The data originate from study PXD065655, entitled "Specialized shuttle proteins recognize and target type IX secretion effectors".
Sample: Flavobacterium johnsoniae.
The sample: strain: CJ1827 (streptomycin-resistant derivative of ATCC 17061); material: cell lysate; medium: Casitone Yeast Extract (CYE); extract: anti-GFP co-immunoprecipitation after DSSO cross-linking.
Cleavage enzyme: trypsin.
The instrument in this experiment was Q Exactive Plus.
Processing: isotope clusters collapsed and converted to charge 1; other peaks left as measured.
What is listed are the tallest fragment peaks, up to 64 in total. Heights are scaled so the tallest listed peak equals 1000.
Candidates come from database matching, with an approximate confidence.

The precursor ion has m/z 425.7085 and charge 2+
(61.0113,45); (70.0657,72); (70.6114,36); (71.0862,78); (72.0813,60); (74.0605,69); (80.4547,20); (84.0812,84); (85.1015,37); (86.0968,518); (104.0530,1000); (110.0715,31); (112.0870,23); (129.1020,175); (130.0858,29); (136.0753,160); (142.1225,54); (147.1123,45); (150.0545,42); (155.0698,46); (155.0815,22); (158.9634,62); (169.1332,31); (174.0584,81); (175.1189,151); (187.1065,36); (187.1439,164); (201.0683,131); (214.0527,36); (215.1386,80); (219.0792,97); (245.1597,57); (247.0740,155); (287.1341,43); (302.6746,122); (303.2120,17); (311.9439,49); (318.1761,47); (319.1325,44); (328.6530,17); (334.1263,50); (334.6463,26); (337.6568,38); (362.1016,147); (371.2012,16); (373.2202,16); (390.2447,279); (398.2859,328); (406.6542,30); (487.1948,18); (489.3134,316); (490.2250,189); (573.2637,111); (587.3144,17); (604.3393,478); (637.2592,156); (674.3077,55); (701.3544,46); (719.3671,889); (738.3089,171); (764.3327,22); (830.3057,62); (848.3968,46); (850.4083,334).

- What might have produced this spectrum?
  MDDVSKR [near certain, 99%]

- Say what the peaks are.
  immonium M 104.0530; y6 719.3671; y5 604.3393; parent 850.4083; y4 489.3134; y3 390.2447; b2 247.0740; y1 175.1189; b3 362.1016; y5^2 302.6746; a2 219.0792; immonium K-NH3 84.0812; immonium V 72.0813; y4^2 245.1597; y6-H2O 701.3544; internal-VS 187.1065; immonium R-NH3 112.0870; y5-NH3 587.3144; y2 303.2120; y3-NH3 373.2202